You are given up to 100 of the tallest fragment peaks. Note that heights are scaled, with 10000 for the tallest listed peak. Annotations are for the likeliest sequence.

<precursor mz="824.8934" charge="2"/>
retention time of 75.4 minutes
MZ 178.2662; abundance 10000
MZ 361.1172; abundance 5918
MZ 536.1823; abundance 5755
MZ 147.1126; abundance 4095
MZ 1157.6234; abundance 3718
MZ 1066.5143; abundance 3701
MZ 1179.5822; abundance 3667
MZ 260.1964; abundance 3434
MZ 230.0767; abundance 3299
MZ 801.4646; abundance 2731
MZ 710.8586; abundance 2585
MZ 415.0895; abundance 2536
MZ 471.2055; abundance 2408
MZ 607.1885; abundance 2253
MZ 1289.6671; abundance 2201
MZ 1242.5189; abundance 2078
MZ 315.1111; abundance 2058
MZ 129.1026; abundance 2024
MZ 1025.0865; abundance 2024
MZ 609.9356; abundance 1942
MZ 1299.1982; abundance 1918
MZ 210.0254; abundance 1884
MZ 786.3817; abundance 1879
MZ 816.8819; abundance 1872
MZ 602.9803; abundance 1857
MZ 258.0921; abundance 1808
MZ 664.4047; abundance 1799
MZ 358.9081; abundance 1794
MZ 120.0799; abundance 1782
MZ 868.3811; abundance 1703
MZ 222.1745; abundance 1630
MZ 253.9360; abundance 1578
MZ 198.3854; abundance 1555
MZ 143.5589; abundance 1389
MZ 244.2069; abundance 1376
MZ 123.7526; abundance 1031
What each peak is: y1 +K (147.1126); y2 +L (260.1964); y6 (664.4047); y7 +H (801.4646); y10 +DLQ (1157.6234); b2 +(+43.01)-GE (230.0767); b3 +M (361.1172); b5 +MD (607.1885); b11 (1242.5189); y1-H2O (129.1026); immonium F (120.0799)
Best candidate: (+43.01)-GEMMDLQHGSLFLK (85%)
Mass error: -1.6 ppm | Matched intensity: 35% | Cleavages seen: 9 of 13 | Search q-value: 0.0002 | Protein match: L-lactate dehydrogenase A chain (Ldha, P06151) | Location: 60-73 | Protein's organism: Mus musculus | Measured neutral mass: 1647.772 Da | Stretches of unproven order: G1-E2, L6-Q7, G9-L11

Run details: The material is from Mus musculus. Sample conditions: material: liver; time: adult; extract: 80S ribosome (monosome) proteins. Protein cleavage by trypsin. Spectra from Orbitrap Fusion Lumos, fragmentation method HCD.